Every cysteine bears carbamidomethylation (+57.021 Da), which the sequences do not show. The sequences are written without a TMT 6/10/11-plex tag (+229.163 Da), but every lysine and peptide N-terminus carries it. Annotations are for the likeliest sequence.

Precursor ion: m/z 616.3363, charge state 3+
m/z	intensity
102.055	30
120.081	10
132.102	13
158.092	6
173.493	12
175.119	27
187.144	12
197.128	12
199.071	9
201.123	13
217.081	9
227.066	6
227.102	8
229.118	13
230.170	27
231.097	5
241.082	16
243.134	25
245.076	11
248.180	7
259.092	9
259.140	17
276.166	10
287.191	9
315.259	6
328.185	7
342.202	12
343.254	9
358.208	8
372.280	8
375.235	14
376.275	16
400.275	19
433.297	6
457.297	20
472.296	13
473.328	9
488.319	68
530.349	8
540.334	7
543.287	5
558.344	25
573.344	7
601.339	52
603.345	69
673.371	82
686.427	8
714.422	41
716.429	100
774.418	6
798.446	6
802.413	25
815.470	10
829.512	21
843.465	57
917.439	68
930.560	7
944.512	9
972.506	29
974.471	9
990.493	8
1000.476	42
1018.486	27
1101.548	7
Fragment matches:
716.429 y(6)
673.371 b(5)
603.345 y(5)
488.319 y(4)
917.439 b(7)
1000.476 b(8)-H2O
102.055 Imm-E
1018.486 b(8)
175.119 y(1)
230.170 tag ion
802.413 b(6)
558.344 b(4)
829.512 y(7)
457.297 b(3)
400.275 b(2)
259.140 y(2)-NH3
375.235 y(3)
201.123 int VT
229.118 int ID
342.202 int IID
245.076 int DE
276.166 y(2)
287.191 b(1)
199.071 int TD-H2O
217.081 int TD
372.280 a(2)
358.208 y(3)-NH3
530.349 a(4)
990.493 a(8)
328.185 int DIV
540.334 b(4)-H2O
930.560 y(8)
227.066 int DE-H2O
774.418 a(6)
158.092 y(1)-NH3
Candidate: GLGTDEDTIIDIVTR
Estimated confidence: 0.99
Mods: only the fixed ones
Calculated mass: 1845.9887 Da
Neutral mass: 1845.987 Da

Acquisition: This one is from Sus scrofa domesticus. Recorded for this sample: strain: Large White; material: myocardial tissue. The peptides result from digestion with trypsin. Setup: Orbitrap Fusion, HCD.